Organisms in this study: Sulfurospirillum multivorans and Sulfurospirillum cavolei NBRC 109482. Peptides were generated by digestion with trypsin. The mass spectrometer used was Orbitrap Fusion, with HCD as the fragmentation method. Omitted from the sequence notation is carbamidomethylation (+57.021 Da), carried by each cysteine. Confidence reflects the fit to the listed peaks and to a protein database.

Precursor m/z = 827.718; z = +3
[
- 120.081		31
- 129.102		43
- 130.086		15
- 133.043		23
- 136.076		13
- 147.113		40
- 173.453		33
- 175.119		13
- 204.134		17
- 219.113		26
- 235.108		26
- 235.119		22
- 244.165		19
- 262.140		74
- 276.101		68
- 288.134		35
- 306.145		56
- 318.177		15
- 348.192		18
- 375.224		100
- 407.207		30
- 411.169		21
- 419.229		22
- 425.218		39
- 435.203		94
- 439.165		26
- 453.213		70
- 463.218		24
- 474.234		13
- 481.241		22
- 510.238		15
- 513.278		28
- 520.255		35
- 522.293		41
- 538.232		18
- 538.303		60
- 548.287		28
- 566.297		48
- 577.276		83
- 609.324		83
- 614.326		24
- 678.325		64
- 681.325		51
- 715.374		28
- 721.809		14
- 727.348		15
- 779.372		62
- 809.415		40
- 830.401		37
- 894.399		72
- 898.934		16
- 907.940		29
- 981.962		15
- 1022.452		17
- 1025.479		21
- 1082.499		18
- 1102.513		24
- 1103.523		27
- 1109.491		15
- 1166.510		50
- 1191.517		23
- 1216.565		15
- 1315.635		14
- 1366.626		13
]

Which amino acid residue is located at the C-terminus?
The residue is arginine (R).

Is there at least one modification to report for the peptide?
Yes, the following: oxidation on M3 and oxidation on M21.

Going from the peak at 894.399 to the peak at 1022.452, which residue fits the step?
The two peaks differ by 128.053; this matches glutamine (Q), residue mass 128.059.

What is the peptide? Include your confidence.
- AGM[Oxidation]YVEPHTLTVGSQDTTGPM[Oxidation]TR - 0.99

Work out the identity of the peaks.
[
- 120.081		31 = ?
- 129.102		43 = ?
- 130.086		15 = ?
- 133.043		23 = ?
- 136.076		13 = imm Y
- 147.113		40 = ?
- 173.453		33 = ?
- 175.119		13 = y1+
- 204.134		17 = ?
- 219.113		26 = ?
- 235.108		26 = ?
- 235.119		22 = ?
- 244.165		19 = ?
- 262.140		74 = ?
- 276.101		68 = b3+
- 288.134		35 = ?
- 306.145		56 = ?
- 318.177		15 = ?
- 348.192		18 = ?
- 375.224		100 = ?
- 407.207		30 = ?
- 411.169		21 = a4+
- 419.229		22 = ?
- 425.218		39 = ?
- 435.203		94 = ?
- 439.165		26 = b4+
- 453.213		70 = ?
- 463.218		24 = ?
- 474.234		13 = b5-CH4SO+
- 481.241		22 = ?
- 510.238		15 = a5+
- 513.278		28 = y5-CH4SO+
- 520.255		35 = y4+
- 522.293		41 = ?
- 538.232		18 = b5+
- 538.303		60 = ?
- 548.287		28 = ?
- 566.297		48 = ?
- 577.276		83 = y5+
- 609.324		83 = ?
- 614.326		24 = y6-CH4SO+
- 678.325		64 = y6+
- 681.325		51 = ?
- 715.374		28 = y7-CH4SO+
- 721.809		14 = ?
- 727.348		15 = ?
- 779.372		62 = y7+
- 809.415		40 = ?
- 830.401		37 = y8-CH4SO+
- 894.399		72 = y8+
- 898.934		16 = y17-H2O++
- 907.940		29 = y17++
- 981.962		15 = ?
- 1022.452		17 = y9+
- 1025.479		21 = ?
- 1082.499		18 = ?
- 1102.513		24 = y11-CH4SO+
- 1103.523		27 = y20++
- 1109.491		15 = y10+
- 1166.510		50 = y11+
- 1191.517		23 = ?
- 1216.565		15 = b11+
- 1315.635		14 = b12+
- 1366.626		13 = y13+
]

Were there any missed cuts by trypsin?
No missed cleavages.

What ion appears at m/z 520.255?
Peak m/z 520.255 -> y4+: the last 4 residues (PMTR), charge 1+.